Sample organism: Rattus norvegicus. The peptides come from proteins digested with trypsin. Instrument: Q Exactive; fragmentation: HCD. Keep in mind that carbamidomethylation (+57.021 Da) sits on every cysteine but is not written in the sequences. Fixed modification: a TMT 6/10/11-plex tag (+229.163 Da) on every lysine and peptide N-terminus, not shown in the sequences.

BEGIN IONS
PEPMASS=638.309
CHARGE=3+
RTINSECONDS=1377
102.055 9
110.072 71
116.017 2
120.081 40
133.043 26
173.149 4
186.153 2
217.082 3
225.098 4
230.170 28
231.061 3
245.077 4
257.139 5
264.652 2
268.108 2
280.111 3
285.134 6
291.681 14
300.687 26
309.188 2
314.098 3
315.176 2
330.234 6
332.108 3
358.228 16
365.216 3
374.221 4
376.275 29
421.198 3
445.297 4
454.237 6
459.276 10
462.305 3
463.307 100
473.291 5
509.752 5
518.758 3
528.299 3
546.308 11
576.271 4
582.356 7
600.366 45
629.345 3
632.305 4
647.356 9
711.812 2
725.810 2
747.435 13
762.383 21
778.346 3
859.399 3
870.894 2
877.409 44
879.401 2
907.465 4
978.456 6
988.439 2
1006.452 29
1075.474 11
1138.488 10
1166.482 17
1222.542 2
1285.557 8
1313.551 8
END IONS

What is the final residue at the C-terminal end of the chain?
Lysine [K].

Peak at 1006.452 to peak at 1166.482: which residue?
The match is cysteine (C) with carbamidomethylation: gap 160.030, residue mass 160.031.

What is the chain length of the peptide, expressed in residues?
It has 12 residues.

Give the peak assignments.
376.28 [y1] | 463.31 [y2] | 600.37 [y3] | 300.69 [y3^2] | 747.44 [y4] | 374.22 [y4^2] | 907.47 [y5] | 454.24 [y5^2] | 518.76 [y6^2] | 576.27 [y7^2] | 778.35 [y11^2] | 358.23 [b1] | 459.28 [b2] | 546.31 [b3] | 647.36 [b4] | 762.38 [b5] | 877.41 [b6] | 1006.45 [b7] | 1166.48 [b8] | 1313.55 [b9] | 725.81 [b10^2] | 445.30 [y2-H2O] | 582.36 [y3-H2O] | 291.68 [y3-H2O^2] | 365.22 [y4-H2O^2] | 509.75 [y6-H2O^2] | 528.30 [b3-H2O] | 629.35 [b4-H2O] | 859.40 [b6-H2O] | 988.44 [b7-H2O] | 330.23 [a1] | 978.46 [a7] | 1138.49 [a8] | 1285.56 [a9] | 632.31 [prec-H2O^3] | 217.08 [internal TD] | 225.10 [internal HS] | 231.06 [internal DD] | 245.08 [internal DE] | 257.14 [internal FH-CO] | 285.13 [internal FH] | 314.10 [internal TDD-H2O] | 332.11 [internal TDD] | 102.06 [immonium E] | 110.07 [immonium H] | 120.08 [immonium F] | 133.04 [immonium C(cam)] | 230.17 [whole tag]

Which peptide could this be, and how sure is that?
QTSTDDECFHSK - 99%

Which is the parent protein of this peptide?
Cytohesin-interacting protein (Cytip, Q5I0L6), residues 277 to 288.

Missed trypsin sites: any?
No site was missed.

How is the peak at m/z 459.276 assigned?
m/z 459.276: b2, the first 2 residues (QT), charge 1+.